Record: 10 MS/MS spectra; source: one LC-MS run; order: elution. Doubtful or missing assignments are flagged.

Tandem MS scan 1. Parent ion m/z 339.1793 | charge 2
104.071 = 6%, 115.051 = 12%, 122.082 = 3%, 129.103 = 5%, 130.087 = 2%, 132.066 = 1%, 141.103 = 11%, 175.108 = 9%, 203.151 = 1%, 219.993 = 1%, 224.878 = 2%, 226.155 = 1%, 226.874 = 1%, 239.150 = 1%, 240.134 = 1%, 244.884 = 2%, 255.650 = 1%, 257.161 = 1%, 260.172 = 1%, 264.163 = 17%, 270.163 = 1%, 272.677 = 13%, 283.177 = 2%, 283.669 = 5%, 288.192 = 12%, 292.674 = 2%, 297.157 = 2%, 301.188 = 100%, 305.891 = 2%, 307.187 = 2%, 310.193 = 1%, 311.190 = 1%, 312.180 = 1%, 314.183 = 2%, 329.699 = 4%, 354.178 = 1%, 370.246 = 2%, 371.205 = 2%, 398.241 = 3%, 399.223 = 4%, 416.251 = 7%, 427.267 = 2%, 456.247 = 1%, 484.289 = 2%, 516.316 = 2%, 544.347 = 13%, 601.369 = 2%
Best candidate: unassigned

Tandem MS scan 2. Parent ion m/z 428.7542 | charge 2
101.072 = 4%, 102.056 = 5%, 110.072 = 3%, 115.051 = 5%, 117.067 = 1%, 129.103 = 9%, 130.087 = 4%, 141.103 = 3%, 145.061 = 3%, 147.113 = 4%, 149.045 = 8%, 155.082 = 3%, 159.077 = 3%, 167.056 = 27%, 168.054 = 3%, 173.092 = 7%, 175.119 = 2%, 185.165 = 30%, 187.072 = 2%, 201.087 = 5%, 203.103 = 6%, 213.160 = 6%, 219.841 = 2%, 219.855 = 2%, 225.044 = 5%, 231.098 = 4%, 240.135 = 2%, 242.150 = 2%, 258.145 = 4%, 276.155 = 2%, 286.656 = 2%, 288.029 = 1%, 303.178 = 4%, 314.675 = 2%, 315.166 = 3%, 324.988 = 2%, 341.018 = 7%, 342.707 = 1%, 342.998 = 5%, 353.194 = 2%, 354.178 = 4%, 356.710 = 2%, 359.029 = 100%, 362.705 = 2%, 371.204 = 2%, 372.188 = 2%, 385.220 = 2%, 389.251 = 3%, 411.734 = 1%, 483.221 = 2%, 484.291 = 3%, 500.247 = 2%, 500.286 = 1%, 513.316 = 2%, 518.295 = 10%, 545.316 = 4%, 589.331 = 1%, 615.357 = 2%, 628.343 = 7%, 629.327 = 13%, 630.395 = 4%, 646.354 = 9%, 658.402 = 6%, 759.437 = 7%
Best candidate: no peptide assigned

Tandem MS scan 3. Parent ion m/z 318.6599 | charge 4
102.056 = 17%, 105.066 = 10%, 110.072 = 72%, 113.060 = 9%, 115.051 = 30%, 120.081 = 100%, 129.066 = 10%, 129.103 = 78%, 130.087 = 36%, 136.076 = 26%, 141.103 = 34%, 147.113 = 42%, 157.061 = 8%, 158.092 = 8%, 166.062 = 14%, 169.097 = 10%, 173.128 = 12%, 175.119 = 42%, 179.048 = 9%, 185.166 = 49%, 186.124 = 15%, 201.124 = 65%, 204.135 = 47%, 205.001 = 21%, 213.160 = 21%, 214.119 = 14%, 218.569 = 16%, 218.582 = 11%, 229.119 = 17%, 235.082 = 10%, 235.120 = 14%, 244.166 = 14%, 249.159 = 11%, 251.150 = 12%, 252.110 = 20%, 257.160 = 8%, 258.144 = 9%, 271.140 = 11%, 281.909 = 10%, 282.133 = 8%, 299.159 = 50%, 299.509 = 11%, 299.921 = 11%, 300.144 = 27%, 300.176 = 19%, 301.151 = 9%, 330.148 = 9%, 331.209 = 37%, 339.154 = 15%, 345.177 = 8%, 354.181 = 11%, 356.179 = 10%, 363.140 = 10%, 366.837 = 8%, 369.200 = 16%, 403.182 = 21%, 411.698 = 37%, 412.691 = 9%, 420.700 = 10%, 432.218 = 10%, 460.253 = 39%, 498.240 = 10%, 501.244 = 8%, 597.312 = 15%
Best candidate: VNSC[Carbamidomethyl]K[GG]DHIGK 0.40; alternatively anything else 0.60
Marked peaks: 110.072 -> imm. H; 129.103 -> y1-H2O+; 130.087 -> y1-NH3+; 147.113 -> y1+; 186.124 -> a2+; 204.135 -> y2+; 214.119 -> b2+; 301.151 -> b3+

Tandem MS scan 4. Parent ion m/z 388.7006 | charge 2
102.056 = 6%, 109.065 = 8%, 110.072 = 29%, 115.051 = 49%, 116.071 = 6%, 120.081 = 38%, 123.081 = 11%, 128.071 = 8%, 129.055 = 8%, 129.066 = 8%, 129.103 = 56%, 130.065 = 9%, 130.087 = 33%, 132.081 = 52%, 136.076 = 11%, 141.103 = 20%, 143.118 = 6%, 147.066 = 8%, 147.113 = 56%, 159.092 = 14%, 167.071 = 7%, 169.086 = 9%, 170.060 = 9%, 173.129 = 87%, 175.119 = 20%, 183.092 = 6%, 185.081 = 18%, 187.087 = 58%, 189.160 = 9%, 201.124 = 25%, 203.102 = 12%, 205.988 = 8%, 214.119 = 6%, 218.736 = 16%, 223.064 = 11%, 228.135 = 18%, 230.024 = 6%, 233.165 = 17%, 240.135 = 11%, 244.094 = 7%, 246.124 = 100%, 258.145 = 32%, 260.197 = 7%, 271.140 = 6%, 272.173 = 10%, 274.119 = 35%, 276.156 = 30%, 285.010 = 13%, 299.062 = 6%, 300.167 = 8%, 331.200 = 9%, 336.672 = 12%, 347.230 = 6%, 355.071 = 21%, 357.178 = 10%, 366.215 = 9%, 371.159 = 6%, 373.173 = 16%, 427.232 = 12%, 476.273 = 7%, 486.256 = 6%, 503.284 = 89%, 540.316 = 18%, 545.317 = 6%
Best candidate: unassigned

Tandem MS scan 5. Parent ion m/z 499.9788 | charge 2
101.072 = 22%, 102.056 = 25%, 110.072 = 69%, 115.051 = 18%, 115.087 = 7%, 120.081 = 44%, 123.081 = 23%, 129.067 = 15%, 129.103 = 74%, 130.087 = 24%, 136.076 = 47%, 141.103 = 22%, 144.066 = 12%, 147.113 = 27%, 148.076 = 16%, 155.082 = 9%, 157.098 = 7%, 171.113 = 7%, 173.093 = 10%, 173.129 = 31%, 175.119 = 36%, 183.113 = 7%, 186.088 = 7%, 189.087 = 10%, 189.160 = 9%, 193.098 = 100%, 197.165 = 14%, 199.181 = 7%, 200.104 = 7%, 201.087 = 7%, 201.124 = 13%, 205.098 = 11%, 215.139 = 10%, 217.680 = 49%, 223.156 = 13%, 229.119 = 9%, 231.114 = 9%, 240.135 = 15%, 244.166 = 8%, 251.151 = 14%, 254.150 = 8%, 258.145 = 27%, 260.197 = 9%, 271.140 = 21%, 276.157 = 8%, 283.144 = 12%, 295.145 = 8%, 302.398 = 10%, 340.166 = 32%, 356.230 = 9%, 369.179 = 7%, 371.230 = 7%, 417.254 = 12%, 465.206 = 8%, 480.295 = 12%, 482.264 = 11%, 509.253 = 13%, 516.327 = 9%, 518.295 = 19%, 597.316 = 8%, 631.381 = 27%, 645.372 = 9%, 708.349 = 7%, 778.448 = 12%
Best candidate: unidentified

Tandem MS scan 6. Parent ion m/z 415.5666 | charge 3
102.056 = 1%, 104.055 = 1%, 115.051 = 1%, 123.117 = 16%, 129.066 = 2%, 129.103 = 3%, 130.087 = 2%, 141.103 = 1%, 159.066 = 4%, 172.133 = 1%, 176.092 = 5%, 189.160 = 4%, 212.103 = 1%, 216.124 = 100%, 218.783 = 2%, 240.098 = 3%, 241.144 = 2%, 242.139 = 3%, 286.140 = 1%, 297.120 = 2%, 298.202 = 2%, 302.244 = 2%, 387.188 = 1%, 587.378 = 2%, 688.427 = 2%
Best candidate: none found

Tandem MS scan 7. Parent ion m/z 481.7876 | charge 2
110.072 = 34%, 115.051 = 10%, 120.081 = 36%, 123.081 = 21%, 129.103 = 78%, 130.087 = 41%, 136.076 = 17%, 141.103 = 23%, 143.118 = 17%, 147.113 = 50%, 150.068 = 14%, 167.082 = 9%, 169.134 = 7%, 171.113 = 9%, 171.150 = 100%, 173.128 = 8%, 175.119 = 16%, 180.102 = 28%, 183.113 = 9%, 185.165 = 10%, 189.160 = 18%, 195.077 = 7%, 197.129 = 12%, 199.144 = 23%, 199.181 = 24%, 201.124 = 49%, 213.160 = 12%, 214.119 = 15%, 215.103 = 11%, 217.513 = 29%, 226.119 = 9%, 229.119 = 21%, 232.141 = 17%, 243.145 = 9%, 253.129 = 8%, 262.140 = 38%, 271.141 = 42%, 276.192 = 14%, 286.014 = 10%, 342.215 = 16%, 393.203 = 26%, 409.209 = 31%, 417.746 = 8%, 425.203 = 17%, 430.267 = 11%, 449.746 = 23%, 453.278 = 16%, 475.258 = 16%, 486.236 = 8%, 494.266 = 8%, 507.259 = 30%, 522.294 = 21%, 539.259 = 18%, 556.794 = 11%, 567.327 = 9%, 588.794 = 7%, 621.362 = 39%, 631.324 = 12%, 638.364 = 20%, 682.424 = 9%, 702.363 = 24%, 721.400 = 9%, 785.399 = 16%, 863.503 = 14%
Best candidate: VK[GG]VLFDK 0.98
Marked peaks: 120.081 -> imm. F; 129.103 -> y1-H2O+; 130.087 -> y1-NH3+; 147.113 -> y1+; 262.140 -> y2+; 342.215 -> b2+; 409.209 -> y3+; 475.258 -> int VLFD; 522.294 -> y4+; 621.362 -> y5+; 863.503 -> y6+

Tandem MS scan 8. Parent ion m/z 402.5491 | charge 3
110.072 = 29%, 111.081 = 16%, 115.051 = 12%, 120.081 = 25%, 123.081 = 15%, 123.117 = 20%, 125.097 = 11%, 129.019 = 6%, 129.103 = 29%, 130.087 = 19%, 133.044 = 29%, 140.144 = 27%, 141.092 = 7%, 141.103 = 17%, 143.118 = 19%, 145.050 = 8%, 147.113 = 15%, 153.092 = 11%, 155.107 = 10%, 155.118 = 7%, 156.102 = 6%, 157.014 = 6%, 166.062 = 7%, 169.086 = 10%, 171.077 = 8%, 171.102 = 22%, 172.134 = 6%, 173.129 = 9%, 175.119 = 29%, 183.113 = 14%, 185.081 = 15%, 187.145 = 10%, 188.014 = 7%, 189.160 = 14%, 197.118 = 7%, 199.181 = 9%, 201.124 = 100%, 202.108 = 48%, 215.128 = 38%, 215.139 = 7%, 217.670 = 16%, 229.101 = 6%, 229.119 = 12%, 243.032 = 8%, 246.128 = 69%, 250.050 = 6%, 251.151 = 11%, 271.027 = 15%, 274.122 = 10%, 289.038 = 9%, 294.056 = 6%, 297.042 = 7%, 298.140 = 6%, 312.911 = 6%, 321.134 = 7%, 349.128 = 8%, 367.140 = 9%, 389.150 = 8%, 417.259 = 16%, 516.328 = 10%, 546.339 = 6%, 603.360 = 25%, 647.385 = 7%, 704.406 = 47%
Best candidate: DLC[Carbamidomethyl]ITSVK[GG]R 0.95
Marked peaks: 133.044 -> imm. C(cam); 175.119 -> y1+; 201.124 -> a2+; 229.119 -> b2+; 389.150 -> b3+; 417.259 -> y2+; 516.328 -> y3+; 603.360 -> y4+; 704.406 -> y5+

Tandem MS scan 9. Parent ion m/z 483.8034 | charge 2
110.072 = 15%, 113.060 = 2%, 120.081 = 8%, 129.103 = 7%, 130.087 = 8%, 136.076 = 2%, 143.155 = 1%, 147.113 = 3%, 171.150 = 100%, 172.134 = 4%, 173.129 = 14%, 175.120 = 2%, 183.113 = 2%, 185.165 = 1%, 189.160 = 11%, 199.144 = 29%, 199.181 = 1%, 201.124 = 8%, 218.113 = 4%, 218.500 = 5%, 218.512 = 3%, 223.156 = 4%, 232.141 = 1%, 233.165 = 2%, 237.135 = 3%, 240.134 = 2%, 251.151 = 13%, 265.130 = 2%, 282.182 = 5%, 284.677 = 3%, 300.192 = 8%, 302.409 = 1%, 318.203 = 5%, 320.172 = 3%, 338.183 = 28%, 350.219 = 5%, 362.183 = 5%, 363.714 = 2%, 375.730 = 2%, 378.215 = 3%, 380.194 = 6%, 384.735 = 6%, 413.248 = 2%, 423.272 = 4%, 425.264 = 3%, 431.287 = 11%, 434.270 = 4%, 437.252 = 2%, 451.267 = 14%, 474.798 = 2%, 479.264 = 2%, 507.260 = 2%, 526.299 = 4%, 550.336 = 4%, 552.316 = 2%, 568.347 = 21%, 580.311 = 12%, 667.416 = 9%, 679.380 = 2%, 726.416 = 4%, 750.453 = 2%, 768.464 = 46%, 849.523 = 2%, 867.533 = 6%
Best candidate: unknown

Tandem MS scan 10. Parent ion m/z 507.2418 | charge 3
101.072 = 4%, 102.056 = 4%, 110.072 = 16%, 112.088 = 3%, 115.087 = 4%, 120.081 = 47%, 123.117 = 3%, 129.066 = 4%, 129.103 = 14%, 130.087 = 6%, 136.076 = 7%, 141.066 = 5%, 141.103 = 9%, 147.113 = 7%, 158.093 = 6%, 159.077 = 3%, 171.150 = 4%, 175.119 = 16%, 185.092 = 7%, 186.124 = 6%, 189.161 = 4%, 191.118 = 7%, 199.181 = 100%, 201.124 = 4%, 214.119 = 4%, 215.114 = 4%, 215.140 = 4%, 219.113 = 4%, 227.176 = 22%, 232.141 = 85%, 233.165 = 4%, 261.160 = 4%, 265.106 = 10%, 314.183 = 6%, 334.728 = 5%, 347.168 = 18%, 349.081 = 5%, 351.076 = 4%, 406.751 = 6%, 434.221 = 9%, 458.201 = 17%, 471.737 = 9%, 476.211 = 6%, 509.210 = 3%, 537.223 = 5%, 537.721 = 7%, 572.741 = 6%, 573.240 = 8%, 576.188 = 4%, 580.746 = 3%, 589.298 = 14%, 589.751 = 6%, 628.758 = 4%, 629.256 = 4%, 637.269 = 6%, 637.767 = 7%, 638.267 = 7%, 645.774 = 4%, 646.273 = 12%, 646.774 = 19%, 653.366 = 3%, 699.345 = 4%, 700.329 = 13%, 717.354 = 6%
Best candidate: unidentified

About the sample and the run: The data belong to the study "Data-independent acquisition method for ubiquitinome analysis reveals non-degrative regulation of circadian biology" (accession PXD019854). Species of origin: Homo sapiens. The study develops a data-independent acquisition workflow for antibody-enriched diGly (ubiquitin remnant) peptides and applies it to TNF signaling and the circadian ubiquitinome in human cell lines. Recorded for this sample: strain: U2OS; material: cells; treatment: MG132 (proteasome inhibitor); dose: 10 µM; time: 4 h; medium: DMEM with 10% fetal bovine serum; extract: diGly (K-ε-GG) antibody enrichment; fraction: pool P1. The peptides result from digestion with trypsin. The mass spectrometer used was Q Exactive, with HCD as the fragmentation method.